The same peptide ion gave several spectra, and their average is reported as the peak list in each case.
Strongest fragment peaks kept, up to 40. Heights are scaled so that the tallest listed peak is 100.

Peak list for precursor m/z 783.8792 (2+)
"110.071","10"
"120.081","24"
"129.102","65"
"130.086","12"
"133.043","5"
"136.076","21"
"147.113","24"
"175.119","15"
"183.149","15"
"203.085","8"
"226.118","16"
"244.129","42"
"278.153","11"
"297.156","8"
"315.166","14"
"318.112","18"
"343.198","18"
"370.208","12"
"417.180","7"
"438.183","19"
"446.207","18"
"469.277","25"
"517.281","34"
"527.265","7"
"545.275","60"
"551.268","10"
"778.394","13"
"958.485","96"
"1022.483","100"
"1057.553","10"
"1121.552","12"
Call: KDAMVPM[Oxidation]GGLLC[Carbamidomethyl]MK - near certain
Chemical formula: C65H115N17O19S4
Protein match: Tryptophanase (tnaA, P0A853)
Residues: 270-283
Taxon: Escherichia coli
Matched peaks: 147.11 -> y(1) | 278.15 -> y(2) | 438.18 -> y(3) | 551.27 -> y(4) | 778.39 -> y(7) | 1022.48 -> y(9) | 1121.55 -> y(10) | 244.13 -> b(2) | 315.17 -> b(3) | 446.21 -> b(4) | 545.28 -> b(5) | 129.10 -> y(1)-H2O | 130.09 -> y(1)-NH3 | 958.49 -> y(9)-CH4SO | 1057.55 -> y(10)-CH4SO | 226.12 -> b(2)-H2O | 297.16 -> b(3)-H2O | 527.27 -> b(5)-H2O | 517.28 -> a(5) | 203.09 -> int(AM) | 318.11 -> int(DAM) | 417.18 -> int(DAMV) | 133.04 -> imm C(cam)

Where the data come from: The sample originates from Escherichia coli. The data were collected using HCD fragmentation.